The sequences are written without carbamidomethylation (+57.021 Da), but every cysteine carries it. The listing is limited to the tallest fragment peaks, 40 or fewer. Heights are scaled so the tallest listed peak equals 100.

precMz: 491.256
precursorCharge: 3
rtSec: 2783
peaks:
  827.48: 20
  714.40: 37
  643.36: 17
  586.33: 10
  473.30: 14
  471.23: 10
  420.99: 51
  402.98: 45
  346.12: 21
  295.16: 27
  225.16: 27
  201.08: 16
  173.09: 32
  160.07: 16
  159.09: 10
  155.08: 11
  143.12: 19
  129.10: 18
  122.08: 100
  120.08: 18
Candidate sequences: {"AETEDVIAGWRPK": "90%"}
Modified residues: none; Elemental formula: C65H102N18O21; Matched intensity: 29%; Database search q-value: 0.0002; Order not shown by the fragments: A1-E2, T3-V6, G9-K13
Assignments:
* 714.40 = y6
* 173.09 = a2
* 827.48 = y7
* 129.10 = y1-H2O
* 643.36 = y5
* 201.08 = b2
* 159.09 = Imm-W

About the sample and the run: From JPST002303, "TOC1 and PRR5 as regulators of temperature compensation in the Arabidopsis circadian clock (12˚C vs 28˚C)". Sample organism: Arabidopsis thaliana. The protein sample was treated with trypsin for digestion. Instrument used: Orbitrap Exploris 480. Fragmentation used: HCD.